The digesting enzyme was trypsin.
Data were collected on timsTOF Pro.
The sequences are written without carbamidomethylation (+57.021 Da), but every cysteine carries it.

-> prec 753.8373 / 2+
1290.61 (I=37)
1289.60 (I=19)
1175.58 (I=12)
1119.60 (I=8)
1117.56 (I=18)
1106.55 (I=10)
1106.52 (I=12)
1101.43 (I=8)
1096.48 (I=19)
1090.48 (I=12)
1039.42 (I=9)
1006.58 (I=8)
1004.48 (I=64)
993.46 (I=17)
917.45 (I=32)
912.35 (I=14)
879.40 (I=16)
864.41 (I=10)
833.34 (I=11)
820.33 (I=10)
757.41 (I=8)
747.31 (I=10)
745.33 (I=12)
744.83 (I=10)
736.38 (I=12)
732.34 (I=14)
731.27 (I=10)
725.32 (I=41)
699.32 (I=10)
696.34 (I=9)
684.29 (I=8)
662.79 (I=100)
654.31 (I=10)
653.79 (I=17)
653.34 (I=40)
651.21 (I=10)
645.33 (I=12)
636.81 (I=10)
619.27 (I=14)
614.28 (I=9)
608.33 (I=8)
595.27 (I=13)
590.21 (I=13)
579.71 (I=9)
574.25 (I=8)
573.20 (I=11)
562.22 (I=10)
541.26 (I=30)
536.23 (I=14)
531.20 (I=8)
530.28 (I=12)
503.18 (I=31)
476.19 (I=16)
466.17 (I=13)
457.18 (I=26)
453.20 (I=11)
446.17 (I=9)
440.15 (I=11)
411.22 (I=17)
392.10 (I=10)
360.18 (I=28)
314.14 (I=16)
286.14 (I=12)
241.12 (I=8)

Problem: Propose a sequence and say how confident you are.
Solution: GCN[+0.9840]GLSYTLEYTK 0.90

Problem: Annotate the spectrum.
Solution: 411.22 -> y3, 653.34 -> y5, 917.45 -> y7, 1004.48 -> y8, 1117.56 -> y9, 1289.60 -> y11, 725.32 -> y12^2+, 503.18 -> b5, 590.21 -> b6, 736.38 -> y6-H2O, 636.81 -> y11-NH3^2+, 562.22 -> a6, 744.83 -> parent-H2O^2+, 745.33 -> parent-NH3^2+, 286.14 -> int(N[+0.9840]GL), 446.17 -> int(CN[+0.9840]GL)

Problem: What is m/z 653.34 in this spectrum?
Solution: For m/z 653.34, the assignment is y5: the last 5 residues (LEYTK), charge 1+.

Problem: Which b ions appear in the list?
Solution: b5 and b6.

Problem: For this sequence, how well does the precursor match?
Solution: -7.1 ppm, based on a calculated m/z of 753.8427.